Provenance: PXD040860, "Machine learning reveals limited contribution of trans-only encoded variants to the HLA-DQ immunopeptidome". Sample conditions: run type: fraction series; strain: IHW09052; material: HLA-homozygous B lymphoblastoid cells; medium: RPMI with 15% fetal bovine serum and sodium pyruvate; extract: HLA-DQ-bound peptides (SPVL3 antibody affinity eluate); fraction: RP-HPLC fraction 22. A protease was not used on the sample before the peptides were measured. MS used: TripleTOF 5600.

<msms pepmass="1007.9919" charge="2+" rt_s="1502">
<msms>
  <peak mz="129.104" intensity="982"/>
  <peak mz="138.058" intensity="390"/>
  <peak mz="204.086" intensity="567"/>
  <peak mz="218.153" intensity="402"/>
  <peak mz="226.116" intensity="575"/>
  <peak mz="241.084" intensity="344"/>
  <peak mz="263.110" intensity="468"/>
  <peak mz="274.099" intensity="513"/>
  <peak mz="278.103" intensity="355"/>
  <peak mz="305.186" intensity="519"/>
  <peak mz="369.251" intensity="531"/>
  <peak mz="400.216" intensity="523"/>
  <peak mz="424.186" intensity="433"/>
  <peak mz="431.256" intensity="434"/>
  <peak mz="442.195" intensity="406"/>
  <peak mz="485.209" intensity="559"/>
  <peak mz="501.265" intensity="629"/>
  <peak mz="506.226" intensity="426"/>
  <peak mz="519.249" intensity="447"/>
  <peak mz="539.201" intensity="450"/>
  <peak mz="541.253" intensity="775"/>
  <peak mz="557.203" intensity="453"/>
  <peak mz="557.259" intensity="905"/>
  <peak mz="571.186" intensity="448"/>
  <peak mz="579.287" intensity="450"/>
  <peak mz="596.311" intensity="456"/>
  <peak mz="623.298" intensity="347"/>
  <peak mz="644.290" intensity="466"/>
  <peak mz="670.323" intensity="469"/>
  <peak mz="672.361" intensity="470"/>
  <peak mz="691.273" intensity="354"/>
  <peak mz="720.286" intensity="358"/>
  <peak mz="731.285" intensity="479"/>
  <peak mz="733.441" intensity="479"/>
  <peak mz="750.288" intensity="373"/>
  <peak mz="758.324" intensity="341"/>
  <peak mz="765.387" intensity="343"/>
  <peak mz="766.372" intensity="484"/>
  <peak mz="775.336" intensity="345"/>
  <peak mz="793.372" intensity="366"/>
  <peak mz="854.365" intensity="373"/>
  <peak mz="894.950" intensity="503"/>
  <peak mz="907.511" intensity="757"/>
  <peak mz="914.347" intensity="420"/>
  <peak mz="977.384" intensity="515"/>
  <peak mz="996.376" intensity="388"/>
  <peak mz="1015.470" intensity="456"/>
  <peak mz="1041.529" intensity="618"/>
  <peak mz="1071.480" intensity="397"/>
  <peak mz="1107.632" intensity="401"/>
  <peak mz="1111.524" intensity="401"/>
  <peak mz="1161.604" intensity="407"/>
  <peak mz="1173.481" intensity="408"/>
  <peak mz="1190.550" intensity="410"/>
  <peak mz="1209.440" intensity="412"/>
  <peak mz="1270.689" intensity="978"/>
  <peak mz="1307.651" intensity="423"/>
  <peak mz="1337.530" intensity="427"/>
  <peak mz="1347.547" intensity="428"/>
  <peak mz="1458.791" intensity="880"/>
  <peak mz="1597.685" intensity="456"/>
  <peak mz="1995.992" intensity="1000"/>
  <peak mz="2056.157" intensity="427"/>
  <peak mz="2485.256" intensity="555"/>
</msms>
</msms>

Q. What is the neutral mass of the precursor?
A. 2013.969 Da, i.e. (m/z − 1.00728) × 2.

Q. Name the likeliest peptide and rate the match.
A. (pyro)-QDSKDSTYSLSSTLTLSKA, confident, 99%

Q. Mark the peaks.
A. 218.153 -> y2 | 305.186 -> y3 | 733.441 -> y7 | 907.511 -> y9 | 1107.632 -> y11 | 1270.689 -> y12 | 1458.791 -> y14 | 894.950 -> y17^2 | 442.195 -> b4 | 424.186 -> b4-18 | 539.201 -> b5-18 | 977.384 -> b9-18

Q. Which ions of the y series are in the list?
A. y2, y3, y7, y9, y11, y12, y14 and y17.

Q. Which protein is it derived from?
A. Immunoglobulin kappa constant (IGKC, P01834), residues 59 to 77 (not unique: other genes encoding it, 1).